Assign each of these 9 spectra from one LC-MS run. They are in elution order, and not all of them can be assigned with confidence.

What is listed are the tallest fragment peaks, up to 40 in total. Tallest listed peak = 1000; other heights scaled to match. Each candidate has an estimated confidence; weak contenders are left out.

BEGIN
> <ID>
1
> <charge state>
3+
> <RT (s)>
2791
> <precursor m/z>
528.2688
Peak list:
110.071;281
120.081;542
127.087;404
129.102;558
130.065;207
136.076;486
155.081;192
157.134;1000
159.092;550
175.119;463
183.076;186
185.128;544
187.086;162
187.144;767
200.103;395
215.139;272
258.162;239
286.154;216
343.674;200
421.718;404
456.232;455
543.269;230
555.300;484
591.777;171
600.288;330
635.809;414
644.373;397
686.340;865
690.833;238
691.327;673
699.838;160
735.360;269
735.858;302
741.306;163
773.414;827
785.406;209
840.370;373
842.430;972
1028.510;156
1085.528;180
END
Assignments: y1 +R (175.119) | y3 +SH[Carbamidomethyl] (456.232) | y4 +V (555.300) | y5 +M (686.340) | y5^2+ (343.674) | y6 +V (785.406) | y7 +G (842.430) | y7^2+ (421.718) | y9 +GW (1085.528) | y9^2+ (543.269) | y10^2+ +N (600.288) | y11^2+ +A (635.809) | y12^2+ +Q (699.838) | y13^2+ +A (735.360) | b2 +LA (185.128) | y10-NH3^2+ (591.777) | y12-H2O^2+ (690.833) | y12-NH3^2+ (691.327) | a2 (157.134) | int AQ (200.103) | immonium H (110.071) | immonium W (159.092) | y13^2+ isotope (735.858)
Peptide: LAQANGWGVMVSH[Carbamidomethyl]R (0.75)

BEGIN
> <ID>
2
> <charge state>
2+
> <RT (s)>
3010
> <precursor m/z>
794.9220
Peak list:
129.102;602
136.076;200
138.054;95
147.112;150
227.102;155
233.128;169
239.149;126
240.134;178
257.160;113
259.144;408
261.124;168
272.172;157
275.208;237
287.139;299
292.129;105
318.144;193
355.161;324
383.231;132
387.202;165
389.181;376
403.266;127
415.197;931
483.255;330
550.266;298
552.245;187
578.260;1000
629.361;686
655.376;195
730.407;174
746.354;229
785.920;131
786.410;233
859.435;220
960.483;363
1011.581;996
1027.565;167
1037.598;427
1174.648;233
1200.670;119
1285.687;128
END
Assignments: y1 +K (147.112) | y2 +K (275.208) | y3 +Q (403.266) | y5 +PE (629.361) | y6 +T (730.407) | y9 +PAL (1011.581) | y10 +Y (1174.648) | b2 +[Delta:H(2)C(2)]-PY (287.139) | b3 +Q (415.197) | b4 +Y (578.260) | b6 +PA (746.354) | b7 +L (859.435) | b8 +T (960.483) | y1-H2O (129.102) | y11-NH3 (1285.687) | a2 (259.144) | a3 (387.202) | a4 (550.266) | precursor-H2O^2+ (785.920) | precursor-NH3^2+ (786.410) | int PE (227.102) | int YP-CO (233.128) | int QK (257.160) | int YP (261.124) | int YQ (292.129) | int PEQ (355.161) | int PALT (383.231) | int QYP (389.181) | int PEQK (483.255) | int YQYP (552.245) | immonium Y (136.076)
Peptide: [Delta:H(2)C(2)]-PYQYPALTPEQKK (0.90)
PTMs: an acetaldehyde adduct on the N-terminus; Source protein: Fructose-bisphosphate aldolase A (ALDOA, P04075)

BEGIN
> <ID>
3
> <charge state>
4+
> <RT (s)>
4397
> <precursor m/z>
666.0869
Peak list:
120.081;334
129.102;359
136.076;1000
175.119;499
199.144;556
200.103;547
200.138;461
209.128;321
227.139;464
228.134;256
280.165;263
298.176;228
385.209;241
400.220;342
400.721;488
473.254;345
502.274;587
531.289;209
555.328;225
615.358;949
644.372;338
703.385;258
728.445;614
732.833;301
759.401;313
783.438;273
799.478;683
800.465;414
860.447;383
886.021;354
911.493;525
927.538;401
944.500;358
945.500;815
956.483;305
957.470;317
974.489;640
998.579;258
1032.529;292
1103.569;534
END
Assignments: y1 +R (175.119) | y4 +QQA (502.274) | y5 +L (615.358) | y6 +I (728.445) | y7 +A (799.478) | y8 +Q (927.538) | y9 +A (998.579) | b15^2+ (732.833) | int GP[Oxidation]TI (385.209) | int KGP[Oxidation]T (400.220) | immonium Y (136.076)
Peptide: YGGDGSKGP[Oxidation]TISAQEAQAQAILQQAR (0.30)

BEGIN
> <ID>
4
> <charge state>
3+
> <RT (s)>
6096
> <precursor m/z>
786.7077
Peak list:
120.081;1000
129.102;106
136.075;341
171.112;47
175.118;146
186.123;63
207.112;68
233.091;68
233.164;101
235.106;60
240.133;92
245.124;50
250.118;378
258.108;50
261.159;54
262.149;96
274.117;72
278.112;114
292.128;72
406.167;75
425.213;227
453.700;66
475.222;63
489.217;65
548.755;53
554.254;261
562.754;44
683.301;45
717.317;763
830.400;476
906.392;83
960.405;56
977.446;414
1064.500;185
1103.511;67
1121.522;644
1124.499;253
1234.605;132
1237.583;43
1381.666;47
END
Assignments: y1 +R (175.118) | y2 +S (262.149) | y3 +Y (425.213) | y4 +E (554.254) | y5 +Y (717.317) | y6 +L (830.400) | y8 +SF (1064.500) | y9 +G (1121.522) | y10 +L (1234.605) | y11 +F (1381.666) | b2 +NY (278.112) | b3 +Q (406.167) | b7 (906.392) | b7^2+ (453.700) | b8^2+ +A (489.217) | b9 +F (1124.499) | b9^2+ (562.754) | b10 +L (1237.583) | y2-NH3 (245.124) | y9-H2O (1103.511) | b8-NH3 (960.405) | a2 (250.118) | int LG (171.112) | int SF-CO (207.112) | int FL-CO (233.164) | int SF (235.106) | int QE (258.108) | int FL (261.159) | int YQ (292.128) | immonium F (120.081) | immonium Y (136.075)
Peptide: NYQEAK[Carbamidomethyl]DAFLGSFLYEYSR (0.45) / NYQE[Carbamidomethyl]AKDAFLGSFLYEYSR (0.15) / NYQEAKD[Carbamidomethyl]AFLGSFLYEYSR (0.10)
The fragments leave the site open.

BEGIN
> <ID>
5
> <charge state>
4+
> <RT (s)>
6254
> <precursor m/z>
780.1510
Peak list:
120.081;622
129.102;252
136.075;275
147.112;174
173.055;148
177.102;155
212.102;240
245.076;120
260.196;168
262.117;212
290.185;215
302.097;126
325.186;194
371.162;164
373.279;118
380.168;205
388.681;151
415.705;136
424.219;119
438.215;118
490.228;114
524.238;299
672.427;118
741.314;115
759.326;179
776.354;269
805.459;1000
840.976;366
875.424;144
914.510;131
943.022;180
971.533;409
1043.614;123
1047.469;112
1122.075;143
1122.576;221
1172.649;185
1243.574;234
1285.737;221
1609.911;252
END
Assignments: y1 +K (147.112) | y2 +L (260.196) | y3 +L (373.279) | y6 +GLE (672.427) | y9 +NKE (1043.614) | y10 +E (1172.649) | y11 +L (1285.737) | y14 +PNI (1609.911) | y14^2+ (805.459) | y15^2+ +A (840.976) | y16^2+ +F (914.510) | y17^2+ +G (943.022) | y18^2+ +G (971.533) | y21^2+ +GDE (1122.075) | b4 (490.228) | b7 +ATN (776.354) | b7^2+ (388.681) | b8 +V (875.424) | b8^2+ (438.215) | b10 +GD (1047.469) | b10^2+ (524.238) | y1-H2O (129.102) | b7-NH3 (759.326) | b7-NH3^2+ (380.168) | b24-NH3^2+ (1243.574) | int GD (173.055) | int PN (212.102) | int DE (245.076) | int GGF (262.117) | int GDE (302.097) | int PNI (325.186) | immonium F (120.081) | immonium Y (136.075) | y21^2+ isotope (1122.576)
Peptide: [Delta:H(2)C(2)]-YGKDATNVGDEGGFAPNILENKEGLELLK (0.80)

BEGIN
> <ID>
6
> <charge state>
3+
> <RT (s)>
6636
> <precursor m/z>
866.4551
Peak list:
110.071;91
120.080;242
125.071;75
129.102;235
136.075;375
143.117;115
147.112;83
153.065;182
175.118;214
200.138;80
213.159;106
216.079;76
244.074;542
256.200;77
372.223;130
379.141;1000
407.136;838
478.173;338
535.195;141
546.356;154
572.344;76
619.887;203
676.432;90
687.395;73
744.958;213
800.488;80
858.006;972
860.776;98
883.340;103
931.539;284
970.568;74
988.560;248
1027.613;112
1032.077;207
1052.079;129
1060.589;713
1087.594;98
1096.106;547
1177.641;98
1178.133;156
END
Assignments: y1 +R (175.118) | y10^2+ (546.356) | y11^2+ +F (619.887) | y12^2+ +I (676.432) | y13^2+ +H (744.958) | y15^2+ +PE (858.006) | y16^2+ +F (931.539) | y17^2+ +N (988.560) | y18^2+ +S (1032.077) | y19^2+ +G (1060.589) | y20^2+ +A (1096.106) | y21^2+ +Y (1177.641) | b2 +[Delta:H(2)C(2)]-C[Carbamidomethyl]G (244.074) | b3 +Y (407.136) | b4 +A (478.173) | b5 +G (535.195) | b8 +SNF (883.340) | y19-NH3^2+ (1052.079) | y20-NH3^2+ (1087.594) | a2 (216.079) | a3 (379.141) | precursor-NH3^3+ (860.776) | int LV (213.159) | immonium H (110.071) | immonium F (120.080) | immonium Y (136.075) | y21^2+ isotope (1178.133)
Peptide: [Delta:H(2)C(2)]-C[Carbamidomethyl]GYAGSNFPEHIFPALVGRPIIR (0.90)
PTMs: an acetaldehyde adduct on the N-terminus and carbamidomethylation on C1; Source protein: Actin-related protein 2 (ACTR2, P61160)

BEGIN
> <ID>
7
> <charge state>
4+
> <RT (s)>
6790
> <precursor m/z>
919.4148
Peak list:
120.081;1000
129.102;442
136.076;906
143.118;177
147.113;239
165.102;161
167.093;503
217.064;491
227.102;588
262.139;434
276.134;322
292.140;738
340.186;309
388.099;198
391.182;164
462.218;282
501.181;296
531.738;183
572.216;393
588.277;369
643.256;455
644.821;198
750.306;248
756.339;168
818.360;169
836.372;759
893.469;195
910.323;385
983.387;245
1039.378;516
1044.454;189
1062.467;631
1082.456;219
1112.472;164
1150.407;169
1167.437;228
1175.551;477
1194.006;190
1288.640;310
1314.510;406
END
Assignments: y1 +K (147.113) | y2 +D (262.139) | y3 +E (391.182) | y4 +A (462.218) | y6 +C[Carbamidomethyl]Q (750.306) | y8 +EC[Carbamidomethyl] (1039.378) | y9 +Q (1167.437) | y10 +F (1314.510) | y18^2+ (1112.472) | y19^2+ +Y (1194.006) | b2 +H[Carbamidomethyl]P (292.140) | b6 (836.372) | b8 +PE (1062.467) | b8^2+ (531.738) | b9 +L (1175.551) | b9^2+ (588.277) | b10 +L (1288.640) | b10^2+ (644.821) | y1-H2O (129.102) | y9-NH3 (1150.407) | b6-H2O (818.360) | b8-H2O (1044.454) | a1 (167.093) | int PE (227.102) | int FQ (276.134) | int PEL (340.186) | immonium F (120.081) | immonium Y (136.076)
Peptide: H[Carbamidomethyl]PYFYAPELLYYANKYNGVFQEC[Carbamidomethyl]C[Carbamidomethyl]QAEDK (0.70)

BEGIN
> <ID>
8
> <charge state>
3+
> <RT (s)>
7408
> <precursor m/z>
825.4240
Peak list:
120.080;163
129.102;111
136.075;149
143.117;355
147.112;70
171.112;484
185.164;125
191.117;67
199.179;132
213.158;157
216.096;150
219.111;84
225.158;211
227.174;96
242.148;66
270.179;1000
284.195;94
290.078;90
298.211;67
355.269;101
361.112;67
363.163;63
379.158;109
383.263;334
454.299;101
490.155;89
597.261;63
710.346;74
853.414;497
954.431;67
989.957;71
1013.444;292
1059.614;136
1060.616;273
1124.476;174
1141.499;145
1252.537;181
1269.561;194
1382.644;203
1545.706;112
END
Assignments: y1 +K (147.112) | y7 (853.414) | y8 +C[Carbamidomethyl] (1013.444) | y9 +Q (1141.499) | y10 +Q (1269.561) | y11 +L (1382.644) | y12 +Y (1545.706) | y15^2+ +FSQ (954.431) | y16^2+ +A (989.957) | b2 +GL (171.112) | b3 +V (270.179) | b4 +L (383.263) | y1-H2O (129.102) | y9-NH3 (1124.476) | y10-NH3 (1252.537) | a2 (143.117) | a4 (355.269) | int LV-CO (185.164) | int AF-CO (191.117) | int LI-CO (199.179) | int LV (213.158) | int SQ (216.096) | int AF (219.111) | int LI (227.174) | int LQ (242.148) | int LIA (298.211) | int FSQ (363.163) | int SQY (379.158) | immonium F (120.080) | immonium Y (136.075)
Peptide: GLVLIAFSQYLQQC[Carbamidomethyl]PFD[Dehydrated]EHVK (0.75) / GLVLIAFSQYLQQC[Carbamidomethyl]PFDE[Dehydrated]HVK (0.10)
The fragments leave the site open.
Source protein: Albumin (ALB, P02769)

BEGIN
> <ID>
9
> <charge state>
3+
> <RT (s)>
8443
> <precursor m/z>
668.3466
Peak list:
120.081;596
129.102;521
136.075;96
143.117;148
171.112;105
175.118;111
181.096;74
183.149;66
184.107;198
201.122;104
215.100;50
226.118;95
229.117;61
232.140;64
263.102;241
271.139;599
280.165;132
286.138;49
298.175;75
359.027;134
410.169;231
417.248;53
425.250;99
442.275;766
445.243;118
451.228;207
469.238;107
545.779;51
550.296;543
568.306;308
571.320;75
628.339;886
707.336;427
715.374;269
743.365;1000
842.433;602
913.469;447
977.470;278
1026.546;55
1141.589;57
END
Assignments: y1 +R (175.118) | y2 +G (232.140) | y4 +PL (442.275) | y5 +E (571.320) | y6 +G (628.339) | y7 +D (743.365) | y8 +V (842.433) | y9 +A (913.469) | y10 +I (1026.546) | y11 +D (1141.589) | b2 +[Carbamidomethyl]-VN (271.139) | b4 +PT (469.238) | b5 +V (568.306) | b6 +F (715.374) | b8 +FD (977.470) | y4-NH3 (425.250) | b4-H2O (451.228) | b5-H2O (550.296) | a1 (129.102) | int AV-CO (143.117) | int AV (171.112) | int TV (201.122) | int VD (215.100) | int DI (229.117) | int FD (263.102) | int PTV-H2O (280.165) | int AVD (286.138) | int PTV (298.175) | int FFD (410.169) | int PTVF (445.243) | int PTVFFD (707.336) | immonium F (120.081)
Peptide: [Carbamidomethyl]-VNPTVFFDIAVDGEPLGR (0.75)

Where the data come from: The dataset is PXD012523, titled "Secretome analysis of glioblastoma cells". The analysed material came from Homo sapiens. The study asks which proteins glioblastoma cells secrete under hypoxia in a PERK-dependent way. Conditioned serum-free media from LN308 cells were collected after 72 h under hypoxia or normoxia, with or without the PERK inhibitor GSK2606414, and analysed by label-free shotgun proteomics. Recorded for this sample: strain: LN308 glioblastoma cell line; material: conditioned medium (secretome); medium: serum-free DMEM; extract: ethanol-precipitated proteins, tryptic digest. The protease used was trypsin. MS/MS on Q Exactive, fragmentation by HCD.